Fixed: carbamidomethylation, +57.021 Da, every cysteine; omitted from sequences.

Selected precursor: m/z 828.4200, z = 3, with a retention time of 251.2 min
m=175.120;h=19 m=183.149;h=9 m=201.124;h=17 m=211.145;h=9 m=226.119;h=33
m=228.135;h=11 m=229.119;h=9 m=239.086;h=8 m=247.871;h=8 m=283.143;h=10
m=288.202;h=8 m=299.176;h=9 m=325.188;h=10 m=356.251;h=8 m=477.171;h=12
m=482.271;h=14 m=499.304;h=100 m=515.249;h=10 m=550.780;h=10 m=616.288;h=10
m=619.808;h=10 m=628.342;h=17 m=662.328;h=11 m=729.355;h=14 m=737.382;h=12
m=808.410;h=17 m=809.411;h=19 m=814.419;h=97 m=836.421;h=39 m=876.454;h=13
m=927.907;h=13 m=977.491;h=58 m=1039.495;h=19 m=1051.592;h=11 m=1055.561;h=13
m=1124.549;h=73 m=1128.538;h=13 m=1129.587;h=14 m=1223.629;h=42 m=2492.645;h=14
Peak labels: 175.120 (y1) | 183.149 (int(PL-CO)) | 201.124 (int(SL)) | 211.145 (int(PL)) | 228.135 (int(LN)) | 229.119 (int(LD)) | 325.188 (int(PLN)) | 482.271 (y4-NH3) | 499.304 (y4) | 628.342 (y5) | 814.419 (y6) | 977.491 (y7) | 1124.549 (y8) | 1128.538 (b11-H2O) | 1223.629 (y9)
Proposed sequence: GKELDSNPFASLVFYWEPLNR selected as M+1 (confidence 90%)
Protein's organism: Homo sapiens
Precursor neutral mass: 2482.238 Da (M+1 peak)
Order not shown by the fragments: G1-L12, P18-N20

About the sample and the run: Biological source: Homo sapiens. The sample: material: colon mucosa biopsy (sigmoid); clinical group: healthy control; method: nanoLC C18, Q Exactive Plus, positive DDA, label-free. Proteins were subjected to digestion with trypsin. Frag. method: HCD.